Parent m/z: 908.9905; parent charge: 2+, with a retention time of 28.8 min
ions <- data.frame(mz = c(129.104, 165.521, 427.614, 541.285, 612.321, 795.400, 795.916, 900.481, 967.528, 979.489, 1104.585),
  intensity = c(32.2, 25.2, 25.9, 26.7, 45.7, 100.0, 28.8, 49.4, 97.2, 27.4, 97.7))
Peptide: VKLENEHEIIAHTAGR
Certainty: fairly high
Modifications: none | Chemical formula: C78H129N25O25 | Intensity explained: 80% | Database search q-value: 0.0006 | Taxon: Brucella abortus | Observed mass: 1815.966 Da
Peaks accounted for: 795.400 = y14++, 1104.585 = y10+, 967.528 = y9+, 900.481 = p-NH3++, 612.321 = y6+, 979.489 = b8+, 541.285 = y5+

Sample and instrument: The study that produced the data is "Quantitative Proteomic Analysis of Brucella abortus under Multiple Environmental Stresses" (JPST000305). This one is from Brucella abortus. Experimental condition: strain: 104-M; material: cells. Digested with trypsin. Instrument | Q Exactive.